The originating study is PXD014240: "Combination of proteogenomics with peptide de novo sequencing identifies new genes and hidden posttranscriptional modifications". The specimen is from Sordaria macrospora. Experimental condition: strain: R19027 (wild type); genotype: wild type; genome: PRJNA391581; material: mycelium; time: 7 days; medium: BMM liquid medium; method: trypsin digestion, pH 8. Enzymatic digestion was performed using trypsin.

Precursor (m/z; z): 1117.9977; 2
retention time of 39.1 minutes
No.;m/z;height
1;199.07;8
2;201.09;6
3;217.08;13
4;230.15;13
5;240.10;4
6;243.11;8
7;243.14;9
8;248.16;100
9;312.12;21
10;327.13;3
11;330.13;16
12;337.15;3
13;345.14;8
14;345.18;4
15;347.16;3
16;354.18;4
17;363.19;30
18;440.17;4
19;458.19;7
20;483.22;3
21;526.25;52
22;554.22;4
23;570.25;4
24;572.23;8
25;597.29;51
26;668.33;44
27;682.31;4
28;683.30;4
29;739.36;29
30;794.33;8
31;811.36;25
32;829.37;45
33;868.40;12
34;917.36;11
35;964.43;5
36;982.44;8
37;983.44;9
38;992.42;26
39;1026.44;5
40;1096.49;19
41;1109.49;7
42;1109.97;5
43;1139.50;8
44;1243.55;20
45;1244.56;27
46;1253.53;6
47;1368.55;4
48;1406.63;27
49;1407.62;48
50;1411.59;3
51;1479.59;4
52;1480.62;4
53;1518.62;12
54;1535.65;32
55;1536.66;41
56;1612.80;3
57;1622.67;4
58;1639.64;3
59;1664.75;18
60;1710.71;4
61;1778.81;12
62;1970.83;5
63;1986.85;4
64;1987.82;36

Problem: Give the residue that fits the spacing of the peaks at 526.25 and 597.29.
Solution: The residue matching the gap of 71.04 is alanine (A), residue mass 71.04.

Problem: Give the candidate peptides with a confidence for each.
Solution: (ac)-ASEQNKEYFNNEAAAYDTK
Confidence: high, 99%

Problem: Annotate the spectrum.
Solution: y2 +TK at 248.16, y3 +D at 363.19, y4 +Y at 526.25, y5 +A at 597.29, y6 +A at 668.33, y7 +A at 739.36, y8 +E at 868.40, y9 +N at 982.44, y10 +N at 1096.49, y11 +F at 1243.55, y12 +Y at 1406.63, y13 +E at 1535.65, b2 +(ac)-AS at 201.09, b3 +E at 330.13, b4 +Q at 458.19, b5 +N at 572.23, b7 +KE at 829.37, b8 +Y at 992.42, b9 +F at 1139.50, b9^2 at 570.25, b10 +N at 1253.53, b17 at 1987.82, y2-H2O at 230.15, y3-H2O at 345.18, y9-H2O at 964.43, y9-NH3^2 at 483.22, y13-NH3 at 1518.62, b3-H2O at 312.12, b4-H2O at 440.17, b5-H2O at 554.22, b6-H2O at 682.31, b6-NH3 at 683.30, b7-H2O at 811.36, b12-NH3 at 1479.59, b17-NH3 at 1970.83, p-NH3^2 at 1109.49, int. SE-H2O at 199.07, int. SE at 217.08, int. QN at 243.11, int. NK at 243.14, int. SEQ-H2O at 327.13, int. SEQ at 345.14, y13 isotope at 1536.66